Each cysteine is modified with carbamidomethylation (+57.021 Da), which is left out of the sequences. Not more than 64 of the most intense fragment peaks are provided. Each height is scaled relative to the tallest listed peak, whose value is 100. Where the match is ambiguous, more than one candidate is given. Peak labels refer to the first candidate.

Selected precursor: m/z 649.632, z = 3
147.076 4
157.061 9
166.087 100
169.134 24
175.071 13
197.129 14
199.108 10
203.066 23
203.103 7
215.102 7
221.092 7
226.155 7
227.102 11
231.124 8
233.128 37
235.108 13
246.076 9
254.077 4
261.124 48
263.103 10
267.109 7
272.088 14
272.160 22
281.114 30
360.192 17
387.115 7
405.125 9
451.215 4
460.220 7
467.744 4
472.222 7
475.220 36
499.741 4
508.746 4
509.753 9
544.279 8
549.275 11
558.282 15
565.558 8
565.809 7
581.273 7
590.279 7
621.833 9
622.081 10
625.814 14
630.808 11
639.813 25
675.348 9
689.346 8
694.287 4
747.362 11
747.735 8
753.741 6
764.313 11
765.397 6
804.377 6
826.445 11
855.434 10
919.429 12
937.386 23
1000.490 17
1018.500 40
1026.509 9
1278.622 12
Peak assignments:
- 166.087: y1 +F
- 281.114: y2 +D
- 197.129: b2 +VP
- 855.434: b7
- 1018.500: b8 +Y
- 509.753: b8(2+)
- 558.282: b9(2+) +P
- 1278.622: b10 +Y
- 639.813: b10(2+)
- 689.346: b11(2+) +V
- 263.103: y2-18
- 1000.490: b8-18
- 549.275: b9-18(2+)
- 630.808: b10-18(2+)
- 169.134: a2
- 360.192: internal PYV
- 405.125: internal DSSD
- 475.220: internal PYVD
Best match: VPKHEYTYPYVDSSDF
Reliability: 99%
Competing matches: n/a
Share of listed intensity explained: 45% | Bond coverage: 8 of 15 | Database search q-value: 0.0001 | Source protein: Sprouty-related, EVH1 domain-containing protein 2 (Spred2, Q924S7) | Position in protein: 254-269 | Precursor neutral mass: 1945.874 Da | Order taken from the database: V1-P2, K3-T7, D12-S14

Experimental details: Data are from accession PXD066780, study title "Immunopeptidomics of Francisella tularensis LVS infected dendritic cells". Protease treatment was omitted before the peptides were measured. Run on Q Exactive.